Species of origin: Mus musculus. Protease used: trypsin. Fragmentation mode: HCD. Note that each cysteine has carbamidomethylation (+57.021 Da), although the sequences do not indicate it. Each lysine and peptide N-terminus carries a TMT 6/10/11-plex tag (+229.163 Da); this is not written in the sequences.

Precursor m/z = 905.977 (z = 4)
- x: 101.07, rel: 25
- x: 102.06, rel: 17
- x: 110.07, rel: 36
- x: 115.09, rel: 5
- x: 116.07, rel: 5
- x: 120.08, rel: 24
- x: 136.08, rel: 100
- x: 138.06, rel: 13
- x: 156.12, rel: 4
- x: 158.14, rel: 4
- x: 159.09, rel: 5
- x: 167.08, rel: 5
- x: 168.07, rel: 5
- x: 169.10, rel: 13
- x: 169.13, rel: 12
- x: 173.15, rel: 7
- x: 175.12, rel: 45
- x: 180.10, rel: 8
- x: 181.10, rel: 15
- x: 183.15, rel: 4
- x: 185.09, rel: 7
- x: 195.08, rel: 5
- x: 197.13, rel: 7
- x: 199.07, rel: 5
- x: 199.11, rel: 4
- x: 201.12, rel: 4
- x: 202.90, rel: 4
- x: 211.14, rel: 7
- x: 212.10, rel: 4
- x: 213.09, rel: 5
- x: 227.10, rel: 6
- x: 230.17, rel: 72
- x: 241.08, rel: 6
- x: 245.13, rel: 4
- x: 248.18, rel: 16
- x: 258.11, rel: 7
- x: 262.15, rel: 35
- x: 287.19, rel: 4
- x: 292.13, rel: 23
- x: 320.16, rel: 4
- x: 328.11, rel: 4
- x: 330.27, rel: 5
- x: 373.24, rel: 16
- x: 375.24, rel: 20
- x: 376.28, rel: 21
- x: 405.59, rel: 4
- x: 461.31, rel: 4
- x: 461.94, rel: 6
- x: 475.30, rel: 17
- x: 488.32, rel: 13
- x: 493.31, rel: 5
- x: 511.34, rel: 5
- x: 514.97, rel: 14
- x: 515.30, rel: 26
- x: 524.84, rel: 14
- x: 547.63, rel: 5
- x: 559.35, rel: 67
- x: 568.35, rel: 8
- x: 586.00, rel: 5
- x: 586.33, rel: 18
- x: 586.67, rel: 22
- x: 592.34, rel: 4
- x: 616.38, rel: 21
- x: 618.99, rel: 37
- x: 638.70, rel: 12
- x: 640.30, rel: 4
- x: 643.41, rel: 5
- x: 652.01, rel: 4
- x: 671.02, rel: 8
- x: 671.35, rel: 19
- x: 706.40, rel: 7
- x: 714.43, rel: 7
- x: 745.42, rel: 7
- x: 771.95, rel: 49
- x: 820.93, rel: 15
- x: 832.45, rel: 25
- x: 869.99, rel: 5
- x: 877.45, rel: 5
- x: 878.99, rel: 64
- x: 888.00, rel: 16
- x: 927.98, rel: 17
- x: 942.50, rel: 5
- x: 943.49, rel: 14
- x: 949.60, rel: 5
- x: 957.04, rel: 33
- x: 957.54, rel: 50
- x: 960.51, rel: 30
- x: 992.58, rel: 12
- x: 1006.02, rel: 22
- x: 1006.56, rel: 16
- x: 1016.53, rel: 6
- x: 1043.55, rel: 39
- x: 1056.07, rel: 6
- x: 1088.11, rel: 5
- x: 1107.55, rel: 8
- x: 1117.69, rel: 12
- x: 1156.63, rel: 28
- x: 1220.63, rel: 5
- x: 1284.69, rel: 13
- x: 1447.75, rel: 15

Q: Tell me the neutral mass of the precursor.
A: Subtract 1.00728 from the m/z and multiply the result by 4: 3619.879 Da.

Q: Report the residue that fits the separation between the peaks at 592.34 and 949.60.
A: The match is lysine (K) with a TMT 6/10/11-plex tag: gap 357.26, residue mass 357.26.

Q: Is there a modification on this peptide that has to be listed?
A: Yes, modified as follows: phosphorylation on S7 and oxidation on M20.

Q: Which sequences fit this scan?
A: GPHAKVS[+79.9663]PVNDVDVGVYQLM[+15.9949]QSEQLLSR
P(correct): 99%
Also possible: none close

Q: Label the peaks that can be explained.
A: 101.07 (Imm-Q) | 102.06 (Imm-E) | 110.07 (Imm-H) | 136.08 (Imm-Y) | 169.13 (internal PV-28) | 175.12 (y1) | 197.13 (internal PV) | 201.12 (internal LS) | 230.17 (whole tag) | 245.13 (y2-17) | 258.11 (internal EQ) | 262.15 (y2) | 287.19 (b1) | 292.13 (internal YQ) | 320.16 (internal GVY) | 375.24 (y3) | 475.30 (b5^2+) | 488.32 (y4) | 493.31 (a3) | 524.84 (b6^2+) | 547.63 (b11^3+) | 559.35 (b7-98^2+) | 592.34 (b4) | 616.38 (y5) | 618.99 (b13^3+) | 640.30 (internal PVNDVD) | 652.01 (b14^3+) | 671.02 (b15^3+) | 706.40 (b9^2+) | 714.43 (b10-98^2+) | 745.42 (y6) | 771.95 (b11-98^2+) | 820.93 (b11^2+) | 832.45 (y7) | 878.99 (b13-98^2+) | 927.98 (b13^2+) | 942.50 (y8-18) | 943.49 (y8-17) | 949.60 (b5) | 957.04 (b15-98^2+) | 957.54 (b15-98^2+ M+1) | 960.51 (y8) | 1006.02 (b15^2+) | 1043.55 (y9-64) | 1088.11 (b17-98^2+) | 1107.55 (y9) | 1117.69 (b7-98) | 1156.63 (y10-64) | 1220.63 (y10) | 1284.69 (y11-64) | 1447.75 (y12-64)

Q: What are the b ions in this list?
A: b1, b4, b5, b6, b9, b11, b13, b14 and b15.

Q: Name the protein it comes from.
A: Charged multivesicular body protein 7 (Chmp7, Q8R1T1), residues 226 to 253.

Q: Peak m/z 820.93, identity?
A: m/z 820.93 is labelled b11^2+, which refers to the first 11 residues (GPHAKVSPVND), charge 2+.

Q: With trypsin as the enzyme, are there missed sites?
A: Yes, 1: after K5.